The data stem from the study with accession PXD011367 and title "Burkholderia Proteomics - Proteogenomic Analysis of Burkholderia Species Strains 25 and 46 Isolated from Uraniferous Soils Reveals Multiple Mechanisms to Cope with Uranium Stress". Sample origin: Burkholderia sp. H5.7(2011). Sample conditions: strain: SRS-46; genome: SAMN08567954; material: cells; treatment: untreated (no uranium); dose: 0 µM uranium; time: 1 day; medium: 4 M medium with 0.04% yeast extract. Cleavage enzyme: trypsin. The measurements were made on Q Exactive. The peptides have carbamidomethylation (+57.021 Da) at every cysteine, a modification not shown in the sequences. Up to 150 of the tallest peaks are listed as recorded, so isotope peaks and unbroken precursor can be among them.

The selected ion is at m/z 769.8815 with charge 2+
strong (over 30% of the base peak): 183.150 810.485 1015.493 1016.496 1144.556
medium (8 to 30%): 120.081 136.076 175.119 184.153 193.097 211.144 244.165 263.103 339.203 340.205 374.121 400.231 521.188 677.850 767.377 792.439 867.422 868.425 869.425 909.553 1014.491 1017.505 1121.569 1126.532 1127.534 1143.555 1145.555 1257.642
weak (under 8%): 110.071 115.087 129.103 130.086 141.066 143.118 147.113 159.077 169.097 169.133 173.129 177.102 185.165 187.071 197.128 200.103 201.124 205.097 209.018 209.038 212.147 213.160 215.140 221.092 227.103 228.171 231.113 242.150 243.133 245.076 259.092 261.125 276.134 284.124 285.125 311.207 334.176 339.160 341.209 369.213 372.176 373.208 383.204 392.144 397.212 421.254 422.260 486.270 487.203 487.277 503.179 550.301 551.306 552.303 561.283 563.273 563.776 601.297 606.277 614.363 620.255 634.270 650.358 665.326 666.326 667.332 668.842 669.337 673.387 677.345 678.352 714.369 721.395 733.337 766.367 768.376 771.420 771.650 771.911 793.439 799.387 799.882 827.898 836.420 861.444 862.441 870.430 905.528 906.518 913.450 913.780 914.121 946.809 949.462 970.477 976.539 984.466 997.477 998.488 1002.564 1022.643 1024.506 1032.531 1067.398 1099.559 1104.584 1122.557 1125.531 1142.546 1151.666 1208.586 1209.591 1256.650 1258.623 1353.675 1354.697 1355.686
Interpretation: GEPLQFTTDEFVR (90%)
Modifications: none
Precursor mass error: +4.7 ppm
Order taken from the database: G1-E2, F11-V12
Peak assignments: 175.119 (y1+) | 421.254 (y3+) | 550.301 (y4+) | 665.326 (y5+) | 766.367 (y6+) | 867.422 (y7+) | 1014.491 (y8+) | 1142.546 (y9+) | 187.071 (b2+) | 284.124 (b3+) | 397.212 (b4+) | 1125.531 (y9-NH3+) | 159.077 (a2+) | 369.213 (a4+) | 120.081 (F immonium) | 285.125 (b3+ isotope)